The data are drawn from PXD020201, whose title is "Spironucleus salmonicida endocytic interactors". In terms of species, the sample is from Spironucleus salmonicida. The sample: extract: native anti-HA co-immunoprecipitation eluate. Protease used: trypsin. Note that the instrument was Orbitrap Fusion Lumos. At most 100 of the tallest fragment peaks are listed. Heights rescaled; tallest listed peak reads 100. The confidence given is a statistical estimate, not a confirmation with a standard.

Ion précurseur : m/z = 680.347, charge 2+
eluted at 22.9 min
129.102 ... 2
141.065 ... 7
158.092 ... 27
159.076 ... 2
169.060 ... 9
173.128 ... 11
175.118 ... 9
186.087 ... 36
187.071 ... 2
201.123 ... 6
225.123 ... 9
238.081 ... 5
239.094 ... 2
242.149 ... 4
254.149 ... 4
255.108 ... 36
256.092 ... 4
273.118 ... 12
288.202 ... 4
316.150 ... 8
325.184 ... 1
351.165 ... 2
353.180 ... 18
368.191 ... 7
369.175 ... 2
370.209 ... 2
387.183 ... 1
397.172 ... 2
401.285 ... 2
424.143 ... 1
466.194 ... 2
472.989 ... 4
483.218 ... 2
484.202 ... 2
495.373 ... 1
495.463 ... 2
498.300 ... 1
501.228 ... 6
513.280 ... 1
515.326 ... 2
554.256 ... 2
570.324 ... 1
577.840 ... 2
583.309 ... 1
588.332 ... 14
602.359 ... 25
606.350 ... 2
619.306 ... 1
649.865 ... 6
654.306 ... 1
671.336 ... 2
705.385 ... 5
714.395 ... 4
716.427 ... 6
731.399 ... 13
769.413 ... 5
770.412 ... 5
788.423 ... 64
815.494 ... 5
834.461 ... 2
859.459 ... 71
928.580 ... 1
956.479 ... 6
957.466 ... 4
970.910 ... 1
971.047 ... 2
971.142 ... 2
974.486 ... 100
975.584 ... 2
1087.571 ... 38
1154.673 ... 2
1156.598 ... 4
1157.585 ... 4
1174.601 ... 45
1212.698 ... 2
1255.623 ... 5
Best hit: NASLDAGESNLIR, probability 99%
Mods: none; Calculated mass: 1358.6790 Da; Share of listed intensity explained: 81%; Backbone bonds with an ion: 11 of 12; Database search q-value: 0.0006; Protein: Outer dynein arm-docking complex subunit 4 (SS50377_12521, V6LS99); Position in protein: 436-448; Precursor neutral mass: 1358.679 Da; Stretches of unproven order: N1-A2
Matched peaks: internal AS-H2O (141.065) | a2 (158.092) | internal AS (159.076) | b2-NH3 (169.060) | internal SL-CO (173.128) | y1 (175.118) | b2 (186.087) | internal DA (187.071) | internal SL (201.123) | b3-H2O (255.108) | b3-NH3 (256.092) | b3 (273.118) | y2 (288.202) | internal SLD (316.150) | b4-H2O (368.191) | b4-NH3 (369.175) | internal ASLD (387.183) | y3 (401.285) | b5-H2O (483.218) | b5-NH3 (484.202) | y4-NH3 (498.300) | b5 (501.228) | y4 (515.326) | b6-H2O (554.256) | y5 (602.359) | precursor-H2O++ (671.336) | y6 (731.399) | y7-H2O (770.412) | y7 (788.423) | y8 (859.459) | y9-H2O (956.479) | y9-NH3 (957.466) | y9 (974.486) | y10 (1087.571) | y11-H2O (1156.598) | y11-NH3 (1157.585) | y11 (1174.601)